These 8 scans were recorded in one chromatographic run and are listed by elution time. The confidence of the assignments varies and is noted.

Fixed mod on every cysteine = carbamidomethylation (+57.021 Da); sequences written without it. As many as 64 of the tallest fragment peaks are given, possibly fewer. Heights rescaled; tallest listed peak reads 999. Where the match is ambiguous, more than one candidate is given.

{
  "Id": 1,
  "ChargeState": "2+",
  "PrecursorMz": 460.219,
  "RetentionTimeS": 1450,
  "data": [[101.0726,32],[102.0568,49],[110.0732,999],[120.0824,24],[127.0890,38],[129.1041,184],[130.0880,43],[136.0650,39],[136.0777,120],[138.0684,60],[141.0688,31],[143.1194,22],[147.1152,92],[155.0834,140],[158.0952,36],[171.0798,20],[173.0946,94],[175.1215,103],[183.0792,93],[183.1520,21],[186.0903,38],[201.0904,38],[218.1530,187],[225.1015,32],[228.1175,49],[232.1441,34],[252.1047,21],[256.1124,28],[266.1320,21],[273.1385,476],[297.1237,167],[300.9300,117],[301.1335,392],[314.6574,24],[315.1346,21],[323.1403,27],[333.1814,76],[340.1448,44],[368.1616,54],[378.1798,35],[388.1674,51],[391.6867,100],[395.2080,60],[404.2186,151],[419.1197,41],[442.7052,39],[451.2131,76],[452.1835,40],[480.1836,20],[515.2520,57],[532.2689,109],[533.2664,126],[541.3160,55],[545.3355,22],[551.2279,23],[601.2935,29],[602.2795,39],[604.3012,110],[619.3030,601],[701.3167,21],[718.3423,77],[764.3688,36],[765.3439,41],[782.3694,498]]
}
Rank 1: HYSHYGR
Match probability: 0.99
Measured neutral mass: 918.423 Da
Termini: one end was not made by the enzyme
Explained peaks: y1 (175.1215), y2 (232.1441), y3 (395.2080), y4 (532.2689), y5 (619.3030), y6 (782.3694), y6²⁺ (391.6867), b2 (301.1335), b3 (388.1674), y1-NH3 (158.0952), y3-NH3 (378.1798), y5-H2O (601.2935), y5-NH3 (602.2795), y6-NH3 (765.3439), a2 (273.1385), precursor-H2O²⁺ (451.2131), int. SH (225.1015), imm. H (110.0732), imm. Y (136.0777)

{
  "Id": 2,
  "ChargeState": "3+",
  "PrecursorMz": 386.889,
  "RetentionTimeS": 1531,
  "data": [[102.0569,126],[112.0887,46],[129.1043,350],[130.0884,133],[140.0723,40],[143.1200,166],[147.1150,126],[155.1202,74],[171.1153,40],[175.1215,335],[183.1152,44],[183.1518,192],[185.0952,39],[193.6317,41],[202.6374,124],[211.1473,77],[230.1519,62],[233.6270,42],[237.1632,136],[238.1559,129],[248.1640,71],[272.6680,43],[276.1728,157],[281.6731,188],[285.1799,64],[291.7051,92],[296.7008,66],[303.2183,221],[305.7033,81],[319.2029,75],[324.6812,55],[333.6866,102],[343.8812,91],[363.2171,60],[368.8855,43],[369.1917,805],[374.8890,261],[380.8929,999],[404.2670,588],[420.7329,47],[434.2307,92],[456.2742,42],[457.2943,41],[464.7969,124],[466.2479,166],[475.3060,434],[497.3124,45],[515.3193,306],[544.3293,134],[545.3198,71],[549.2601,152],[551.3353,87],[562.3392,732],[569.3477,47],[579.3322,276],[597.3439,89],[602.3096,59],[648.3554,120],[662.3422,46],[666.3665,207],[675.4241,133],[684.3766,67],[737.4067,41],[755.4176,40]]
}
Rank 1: no reliable match
Measured neutral mass: 1157.645 Da

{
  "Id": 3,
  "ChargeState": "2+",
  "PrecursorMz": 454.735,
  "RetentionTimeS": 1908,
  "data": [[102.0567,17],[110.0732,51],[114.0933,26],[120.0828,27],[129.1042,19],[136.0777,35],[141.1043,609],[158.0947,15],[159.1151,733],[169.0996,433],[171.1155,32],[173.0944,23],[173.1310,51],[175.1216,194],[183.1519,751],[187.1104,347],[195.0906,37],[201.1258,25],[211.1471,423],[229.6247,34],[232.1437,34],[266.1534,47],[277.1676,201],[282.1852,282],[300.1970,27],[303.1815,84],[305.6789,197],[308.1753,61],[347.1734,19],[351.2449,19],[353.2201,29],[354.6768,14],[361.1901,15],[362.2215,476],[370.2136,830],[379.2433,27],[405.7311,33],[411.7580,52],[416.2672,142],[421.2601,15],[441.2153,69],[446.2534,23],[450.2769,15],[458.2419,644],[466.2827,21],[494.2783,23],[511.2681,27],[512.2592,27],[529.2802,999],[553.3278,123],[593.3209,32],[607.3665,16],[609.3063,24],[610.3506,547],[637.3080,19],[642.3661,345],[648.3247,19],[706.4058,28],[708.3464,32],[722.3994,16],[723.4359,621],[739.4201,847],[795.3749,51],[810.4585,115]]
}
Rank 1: LGEYVN[Deamidated]GR
Match probability: 0.75
Lower-ranked matches: anything else, probability 0.25
Measured neutral mass: 907.455 Da
Explained peaks: y1 (175.1216), y2 (232.1437), y3 (347.1734), y5 (609.3063), y7 (795.3749), b2 (171.1155), y1-NH3 (158.0947), imm. E (102.0567), imm. Y (136.0777)

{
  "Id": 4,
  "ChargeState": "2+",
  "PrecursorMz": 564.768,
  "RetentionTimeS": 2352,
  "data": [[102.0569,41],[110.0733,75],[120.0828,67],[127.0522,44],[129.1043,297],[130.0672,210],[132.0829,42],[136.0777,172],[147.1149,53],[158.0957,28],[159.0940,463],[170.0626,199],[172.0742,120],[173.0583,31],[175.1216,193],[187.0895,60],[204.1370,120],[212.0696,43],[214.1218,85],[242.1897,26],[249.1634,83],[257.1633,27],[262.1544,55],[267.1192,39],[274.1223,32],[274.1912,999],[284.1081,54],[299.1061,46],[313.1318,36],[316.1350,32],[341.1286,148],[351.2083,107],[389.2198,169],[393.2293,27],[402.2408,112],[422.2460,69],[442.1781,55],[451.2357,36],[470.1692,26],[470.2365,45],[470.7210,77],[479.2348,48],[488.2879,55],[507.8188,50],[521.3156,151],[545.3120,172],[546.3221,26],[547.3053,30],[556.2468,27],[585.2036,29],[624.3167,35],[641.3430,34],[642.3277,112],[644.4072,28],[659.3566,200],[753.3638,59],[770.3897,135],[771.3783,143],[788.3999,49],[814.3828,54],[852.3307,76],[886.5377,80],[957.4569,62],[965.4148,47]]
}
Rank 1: GD[Dehydrated]WENGVDVR
Match probability: 0.70
Lower-ranked matches: GDWE[Dehydrated]NGVDVR, probability 0.15; anything else, probability 0.15
Same sequence; the site is what is uncertain.
Measured neutral mass: 1127.521 Da
Explained peaks (best match): y1 (175.1216), y2 (274.1912), y3 (389.2198), y4 (488.2879), y5 (545.3120), y6 (659.3566), y7 (788.3999), b3 (341.1286), b4 (470.1692), y1-NH3 (158.0957), y2-NH3 (257.1633), y6-H2O (641.3430), y6-NH3 (642.3277), y7-H2O (770.3897), y7-NH3 (771.3783), y8-NH3 (957.4569), y8-NH3²⁺ (479.2348), a2 (127.0522), a3 (313.1318), a4 (442.1781), precursor-NH3²⁺ (556.2468), int. NG (172.0742), int. D[Dehydrated]W (284.1081), int. WE (316.1350), imm. E (102.0569), imm. W (159.0940)

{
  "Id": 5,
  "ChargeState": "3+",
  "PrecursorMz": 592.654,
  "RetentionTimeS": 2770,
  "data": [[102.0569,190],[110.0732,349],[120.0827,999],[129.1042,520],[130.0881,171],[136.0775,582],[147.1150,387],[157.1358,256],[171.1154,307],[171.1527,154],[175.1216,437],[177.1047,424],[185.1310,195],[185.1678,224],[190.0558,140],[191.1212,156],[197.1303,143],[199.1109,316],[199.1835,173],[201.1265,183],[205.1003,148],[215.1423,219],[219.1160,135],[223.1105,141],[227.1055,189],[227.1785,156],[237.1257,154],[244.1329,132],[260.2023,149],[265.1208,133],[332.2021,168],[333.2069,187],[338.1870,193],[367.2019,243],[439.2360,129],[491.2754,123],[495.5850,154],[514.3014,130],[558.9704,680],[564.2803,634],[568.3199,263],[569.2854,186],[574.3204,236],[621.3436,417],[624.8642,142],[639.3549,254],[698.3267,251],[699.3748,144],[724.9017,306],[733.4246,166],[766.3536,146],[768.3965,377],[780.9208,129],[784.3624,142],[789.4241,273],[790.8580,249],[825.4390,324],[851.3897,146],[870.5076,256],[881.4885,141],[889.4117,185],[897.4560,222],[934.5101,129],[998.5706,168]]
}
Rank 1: no peptide assigned
Measured neutral mass: 1774.940 Da

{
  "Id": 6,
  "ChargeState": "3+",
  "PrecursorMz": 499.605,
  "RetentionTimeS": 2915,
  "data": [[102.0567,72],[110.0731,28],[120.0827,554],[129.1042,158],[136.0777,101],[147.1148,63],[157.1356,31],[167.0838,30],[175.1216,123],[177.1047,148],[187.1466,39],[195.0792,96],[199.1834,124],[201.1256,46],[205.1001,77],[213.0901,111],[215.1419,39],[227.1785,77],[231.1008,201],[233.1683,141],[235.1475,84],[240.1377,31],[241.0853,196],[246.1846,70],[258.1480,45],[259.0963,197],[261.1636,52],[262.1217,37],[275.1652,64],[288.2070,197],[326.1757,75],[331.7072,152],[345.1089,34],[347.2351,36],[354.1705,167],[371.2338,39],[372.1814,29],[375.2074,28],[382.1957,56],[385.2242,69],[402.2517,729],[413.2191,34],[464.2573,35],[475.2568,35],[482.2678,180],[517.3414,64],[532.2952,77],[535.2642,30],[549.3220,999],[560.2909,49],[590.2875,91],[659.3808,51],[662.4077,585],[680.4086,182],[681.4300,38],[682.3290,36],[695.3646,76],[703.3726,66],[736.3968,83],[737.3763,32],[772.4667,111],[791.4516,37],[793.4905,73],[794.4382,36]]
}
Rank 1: IMHIAEVLN[Deamidated]NDVK
Match probability: 0.80
Lower-ranked matches: IMHIAEVLNN[Deamidated]DVK, probability 0.05
Same sequence; the site is what is uncertain.
Source protein: Iron-sulfur oxidase component (lutA, A0A1D2K8Z4)
Measured neutral mass: 1495.793 Da
Explained peaks (best match): y1 (147.1148), y2 (246.1846), y4 (475.2568), y5 (590.2875), y6 (703.3726), b3 (382.1957), b6 (695.3646), b7 (794.4382), y1-H2O (129.1042), b10-NH3²⁺ (560.2909), imm. E (102.0567), imm. H (110.0731)

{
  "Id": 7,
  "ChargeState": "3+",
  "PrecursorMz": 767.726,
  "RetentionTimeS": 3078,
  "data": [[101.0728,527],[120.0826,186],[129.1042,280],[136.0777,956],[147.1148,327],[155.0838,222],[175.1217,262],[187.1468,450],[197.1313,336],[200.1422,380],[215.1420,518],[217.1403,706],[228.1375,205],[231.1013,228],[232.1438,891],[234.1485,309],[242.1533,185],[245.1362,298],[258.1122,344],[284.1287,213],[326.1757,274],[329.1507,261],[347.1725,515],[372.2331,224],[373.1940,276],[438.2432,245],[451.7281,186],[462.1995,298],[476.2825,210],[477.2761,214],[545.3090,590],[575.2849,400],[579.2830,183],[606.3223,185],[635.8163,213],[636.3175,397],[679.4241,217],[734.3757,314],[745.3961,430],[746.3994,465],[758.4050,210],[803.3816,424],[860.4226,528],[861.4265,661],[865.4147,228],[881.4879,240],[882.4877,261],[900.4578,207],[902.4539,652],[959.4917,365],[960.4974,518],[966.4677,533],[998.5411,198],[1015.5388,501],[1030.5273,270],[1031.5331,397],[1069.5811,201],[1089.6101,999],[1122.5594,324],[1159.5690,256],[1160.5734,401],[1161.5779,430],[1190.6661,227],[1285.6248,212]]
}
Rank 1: KGTMEAANVLYGVTMQESGVSK at M+1
Match probability: 0.90
Source protein: Chromosome partition protein Smc (smc, A0A2X0QQ28)
Measured neutral mass: 2300.156 Da (M+1 peak)
Explained peaks: y1 (147.1148), y2 (234.1485), y5 (477.2761), y6 (606.3223), y7 (734.3757), y8 (865.4147), y9 (966.4677), y11 (1122.5594), y12 (1285.6248), b8 (803.3816), b9 (902.4539), b9²⁺ (451.7281), b10 (1015.5388), y1-H2O (129.1042), y4-H2O (372.2331), b11-NH3 (1161.5779), imm. Q (101.0728), imm. Y (136.0777)

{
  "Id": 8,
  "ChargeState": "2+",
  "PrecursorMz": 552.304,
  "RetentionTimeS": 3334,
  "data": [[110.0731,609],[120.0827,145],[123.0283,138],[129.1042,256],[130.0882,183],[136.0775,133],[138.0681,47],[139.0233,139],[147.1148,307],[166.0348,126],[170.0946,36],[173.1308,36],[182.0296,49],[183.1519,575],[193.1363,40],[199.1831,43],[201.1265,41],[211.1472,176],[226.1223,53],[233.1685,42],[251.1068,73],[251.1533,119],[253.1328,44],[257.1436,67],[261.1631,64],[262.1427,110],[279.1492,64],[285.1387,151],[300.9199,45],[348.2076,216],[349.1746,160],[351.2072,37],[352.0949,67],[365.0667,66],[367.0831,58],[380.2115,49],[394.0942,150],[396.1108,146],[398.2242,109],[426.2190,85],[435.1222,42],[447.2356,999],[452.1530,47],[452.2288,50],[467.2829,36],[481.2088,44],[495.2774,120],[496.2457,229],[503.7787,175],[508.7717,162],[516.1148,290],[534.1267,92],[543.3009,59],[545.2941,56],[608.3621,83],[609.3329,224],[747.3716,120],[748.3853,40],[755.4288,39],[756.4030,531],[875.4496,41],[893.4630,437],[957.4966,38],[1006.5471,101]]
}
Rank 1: PLHFIFSDK
Match probability: 0.99
Measured neutral mass: 1102.593 Da
Termini: one end was not made by the enzyme
Explained peaks: y1 (147.1148), y2 (262.1427), y3 (349.1746), y4 (496.2457), y5 (609.3329), y6 (756.4030), y7 (893.4630), y7²⁺ (447.2356), y8 (1006.5471), y8²⁺ (503.7787), b2 (211.1472), b3 (348.2076), b4 (495.2774), b5 (608.3621), b6 (755.4288), b8 (957.4966), y1-H2O (129.1042), y1-NH3 (130.0882), y7-H2O (875.4496), b2-H2O (193.1363), a2 (183.1519), a4 (467.2829), precursor-H2O²⁺ (543.3009), int. FI-CO (233.1685), int. LH (251.1533), int. HF-CO (257.1436), int. FI (261.1631), int. HF (285.1387), int. LHF (398.2242), int. HFIF (545.2941), imm. H (110.0731), imm. F (120.0827)

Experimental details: Five meat-spoiling bacteria (Brochothrix thermosphacta and four lactic acid bacteria of the genera Carnobacterium and Leuconostoc) were grown in a meat simulation medium under constant aeration with air, 100% N2, 30% CO2/70% O2 or 30% CO2/70% N2. The study asks how oxygen and carbon dioxide reshape each species' proteome, using label-free quantitative proteomics of exponential-phase cells from triplicate cultures. Cleaved with trypsin. The measurements used Q Exactive HF-X as the mass spectrometer and HCD for fragmentation.